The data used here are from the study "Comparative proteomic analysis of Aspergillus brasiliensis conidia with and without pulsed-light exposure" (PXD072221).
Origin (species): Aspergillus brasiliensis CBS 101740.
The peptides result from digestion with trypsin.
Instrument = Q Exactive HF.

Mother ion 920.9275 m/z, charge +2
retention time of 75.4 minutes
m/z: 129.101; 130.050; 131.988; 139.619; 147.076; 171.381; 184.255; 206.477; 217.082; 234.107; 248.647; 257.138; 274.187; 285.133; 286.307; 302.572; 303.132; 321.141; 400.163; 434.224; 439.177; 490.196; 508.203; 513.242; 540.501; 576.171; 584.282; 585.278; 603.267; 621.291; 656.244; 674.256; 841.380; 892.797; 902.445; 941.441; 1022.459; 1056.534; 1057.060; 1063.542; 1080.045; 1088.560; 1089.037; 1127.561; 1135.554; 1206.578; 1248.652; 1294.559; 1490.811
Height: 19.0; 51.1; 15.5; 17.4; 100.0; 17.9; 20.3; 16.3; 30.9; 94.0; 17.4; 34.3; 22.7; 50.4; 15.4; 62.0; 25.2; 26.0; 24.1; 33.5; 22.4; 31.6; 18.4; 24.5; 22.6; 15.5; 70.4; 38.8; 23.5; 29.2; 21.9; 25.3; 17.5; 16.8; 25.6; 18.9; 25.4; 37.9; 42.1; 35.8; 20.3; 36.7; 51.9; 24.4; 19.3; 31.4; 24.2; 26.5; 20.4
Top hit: TSTM(ox)AILDAGDSDILSSQ [90%]
Chemical formula: C74H125N19O33S | Mass error: -0.2 ppm | Share of listed intensity explained: 31% | Protein: Ribosomal protein eL8/eL30/eS12/Gadd45 domain-containing protein (ASPBRDRAFT_186548, A0A1L9U6N6) | Protein positions: 89-106 | Species: Aspergillus brasiliensis | Neutral mass: 1839.840 Da
Peaks accounted for:
130.050  y(1)-17
147.076  y(1)
217.082  y(2)-17
234.107  y(2)
303.132  y(3)-18
321.141  y(3)
434.224  y(4)
490.196  b(5)-18
508.203  b(5)
621.291  b(6)
1294.559  b(13)
Probably mixed in: HFDIAPPDELALELAGTKYENM(ox)LR [z=3] - b(2) 285.133, b(3) 400.163, b(4) 513.242, b(5) 584.282, y(6) 841.380, b(9) 1022.459, b(11) 1206.578